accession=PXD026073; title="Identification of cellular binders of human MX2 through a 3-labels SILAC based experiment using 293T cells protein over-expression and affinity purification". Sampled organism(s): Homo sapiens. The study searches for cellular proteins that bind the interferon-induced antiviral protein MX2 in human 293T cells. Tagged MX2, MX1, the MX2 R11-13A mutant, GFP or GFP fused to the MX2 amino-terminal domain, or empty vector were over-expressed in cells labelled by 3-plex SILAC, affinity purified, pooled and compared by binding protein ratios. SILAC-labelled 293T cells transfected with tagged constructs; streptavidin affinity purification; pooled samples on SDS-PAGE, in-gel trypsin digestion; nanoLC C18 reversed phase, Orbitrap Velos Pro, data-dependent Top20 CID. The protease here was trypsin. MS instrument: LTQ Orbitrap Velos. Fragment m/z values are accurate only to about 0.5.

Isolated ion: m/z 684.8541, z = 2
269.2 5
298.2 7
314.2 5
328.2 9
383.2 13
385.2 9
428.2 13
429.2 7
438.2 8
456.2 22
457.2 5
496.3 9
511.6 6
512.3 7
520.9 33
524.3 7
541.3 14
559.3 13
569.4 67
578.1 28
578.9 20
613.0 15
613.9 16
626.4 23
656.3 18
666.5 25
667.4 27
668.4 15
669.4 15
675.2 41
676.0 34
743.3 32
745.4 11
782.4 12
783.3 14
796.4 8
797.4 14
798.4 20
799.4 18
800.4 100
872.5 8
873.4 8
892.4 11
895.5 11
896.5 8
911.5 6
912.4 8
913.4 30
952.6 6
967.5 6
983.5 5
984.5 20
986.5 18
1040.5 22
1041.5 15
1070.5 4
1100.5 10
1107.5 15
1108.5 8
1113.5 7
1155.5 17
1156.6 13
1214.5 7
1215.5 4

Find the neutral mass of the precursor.
It is 1367.694 Da, since (m/z − 1.00728) × 2 gives that value.

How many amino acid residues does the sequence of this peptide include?
It has 13 residues.

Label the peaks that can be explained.
269.2	y2 +NK(+8)
383.2	y3 +N
496.3	y4 +L
656.3	y5 +C(cam)
743.3	y6 +S
800.4	y7 +G
913.4	y8 +L
984.5	y9 +A
1113.5	y10 +E
613.9	y11^2+ +L
385.2	b4
456.2	b5 +A
569.4	b6 +L
626.4	b7 +G
873.4	b9 +SC(cam)
986.5	b10 +L
1100.5	b11 +N
1214.5	b12 +N
782.4	y7-H2O
783.3	y7-NH3
895.5	y8-H2O
967.5	y9-NH3
438.2	b5-H2O
428.2	a5
541.3	a6
1215.5	b12 13C

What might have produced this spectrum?
AALEALGSC(cam)LNNK(+8)
Assignment confidence: near certain, 99%
Next best: -

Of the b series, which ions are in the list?
b4, b5, b6, b7, b9, b10, b11 and b12.